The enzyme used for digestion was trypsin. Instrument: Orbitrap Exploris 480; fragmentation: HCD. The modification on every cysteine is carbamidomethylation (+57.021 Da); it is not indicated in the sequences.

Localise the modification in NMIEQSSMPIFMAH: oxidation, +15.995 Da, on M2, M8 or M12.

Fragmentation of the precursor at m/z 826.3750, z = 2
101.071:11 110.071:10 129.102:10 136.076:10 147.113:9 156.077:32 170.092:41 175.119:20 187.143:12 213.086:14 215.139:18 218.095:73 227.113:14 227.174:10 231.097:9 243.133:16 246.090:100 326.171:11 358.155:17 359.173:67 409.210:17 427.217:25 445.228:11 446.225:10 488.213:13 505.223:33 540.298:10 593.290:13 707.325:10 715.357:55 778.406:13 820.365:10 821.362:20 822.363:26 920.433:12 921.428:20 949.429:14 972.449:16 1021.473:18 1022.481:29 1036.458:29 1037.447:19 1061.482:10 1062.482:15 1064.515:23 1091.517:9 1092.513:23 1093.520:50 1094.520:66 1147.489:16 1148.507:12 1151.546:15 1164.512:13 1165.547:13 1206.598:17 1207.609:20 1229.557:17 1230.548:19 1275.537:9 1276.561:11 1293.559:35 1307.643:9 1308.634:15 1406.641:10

It sits on M8: NMIEQSSM[Oxidation]PIFMAH. Agreement with y3 at 358.155, y4 at 505.223 and y6 at 715.357 is found for M8 but not for M12. When tested against b2 at 246.090, b3 at 359.173 and y11 at 1293.559, the placement at M8 holds and the placement at M2 does not.

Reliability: 0.90
Marked peaks:
156.077 → y1
227.113 → y2
358.155 → y3
505.223 → y4
715.357 → y6
949.429 → y8
1036.458 → y9
1164.512 → y10
1293.559 → y11
1406.641 → y12
246.090 → b2
359.173 → b3
488.213 → b4
1147.489 → y10-NH3
1229.557 → y11-CH4SO
1275.537 → y11-H2O
1276.561 → b11-H2O
218.095 → a2
215.139 → internal-IE-CO
243.133 → internal-IE
101.071 → imm. Q
110.071 → imm. H